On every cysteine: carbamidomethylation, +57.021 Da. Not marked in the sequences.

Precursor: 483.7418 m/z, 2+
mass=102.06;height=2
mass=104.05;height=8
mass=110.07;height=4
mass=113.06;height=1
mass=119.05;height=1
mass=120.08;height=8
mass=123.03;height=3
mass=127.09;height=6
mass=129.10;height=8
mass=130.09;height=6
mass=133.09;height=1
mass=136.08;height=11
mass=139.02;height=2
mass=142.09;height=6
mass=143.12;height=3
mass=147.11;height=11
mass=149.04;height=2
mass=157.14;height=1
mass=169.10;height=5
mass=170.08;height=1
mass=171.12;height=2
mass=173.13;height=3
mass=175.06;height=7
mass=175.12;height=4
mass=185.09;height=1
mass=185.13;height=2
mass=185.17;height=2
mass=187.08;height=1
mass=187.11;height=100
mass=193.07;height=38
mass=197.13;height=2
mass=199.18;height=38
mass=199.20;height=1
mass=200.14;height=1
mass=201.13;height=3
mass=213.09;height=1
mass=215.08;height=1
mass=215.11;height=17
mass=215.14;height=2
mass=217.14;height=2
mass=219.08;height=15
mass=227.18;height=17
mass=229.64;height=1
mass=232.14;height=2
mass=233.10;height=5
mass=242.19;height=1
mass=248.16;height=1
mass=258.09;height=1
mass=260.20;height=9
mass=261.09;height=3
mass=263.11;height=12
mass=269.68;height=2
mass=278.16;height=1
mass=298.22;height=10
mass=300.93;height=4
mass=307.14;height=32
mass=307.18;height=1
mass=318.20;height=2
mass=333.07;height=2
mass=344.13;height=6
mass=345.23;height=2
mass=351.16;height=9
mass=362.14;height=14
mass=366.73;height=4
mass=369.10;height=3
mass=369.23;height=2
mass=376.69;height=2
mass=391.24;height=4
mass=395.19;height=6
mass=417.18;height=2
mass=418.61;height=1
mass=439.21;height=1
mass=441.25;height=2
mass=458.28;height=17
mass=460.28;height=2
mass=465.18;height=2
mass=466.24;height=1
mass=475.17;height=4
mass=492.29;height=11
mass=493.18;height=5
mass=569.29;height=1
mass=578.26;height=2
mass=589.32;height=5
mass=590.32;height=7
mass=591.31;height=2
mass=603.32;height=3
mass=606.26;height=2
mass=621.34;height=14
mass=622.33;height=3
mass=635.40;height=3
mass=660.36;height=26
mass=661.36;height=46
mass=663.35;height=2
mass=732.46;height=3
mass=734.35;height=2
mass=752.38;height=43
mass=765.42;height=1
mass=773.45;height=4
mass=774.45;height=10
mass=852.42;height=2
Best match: DVMETMIK [99%]
Molecular formula: C40H71N9O14S2
Calculated monoisotopic mass: 965.4562 Da
Matched intensity: 36%
Bond coverage: 6 of 7
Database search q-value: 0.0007
From protein: Glycerol kinase (glpK, A0AAW8RBP6)
Organism: Carnobacterium divergens
Peak labels: 147.11 [y1] | 260.20 [y2] | 391.24 [y3] | 492.29 [y4] | 621.34 [y5] | 752.38 [y6] | 376.69 [y6++] | 215.11 [b2] | 129.10 [y1-H2O] | 130.09 [y1-NH3] | 242.19 [y2-H2O] | 603.32 [y5-H2O] | 187.11 [a2] | 344.13 [MET-H2O internal] | 362.14 [MET internal] | 493.18 [METM internal] | 102.06 [immonium E] | 104.05 [immonium M]

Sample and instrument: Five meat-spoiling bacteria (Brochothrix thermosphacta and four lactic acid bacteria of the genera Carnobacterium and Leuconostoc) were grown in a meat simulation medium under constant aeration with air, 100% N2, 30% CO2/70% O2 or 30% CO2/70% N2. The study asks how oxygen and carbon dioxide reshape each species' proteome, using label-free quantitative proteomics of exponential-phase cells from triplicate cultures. The sample: material: bacterial cells; medium: meat simulation medium; time: exponential growth phase. Protein digestion was performed with trypsin. Run on Q Exactive HF-X, fragmented with HCD.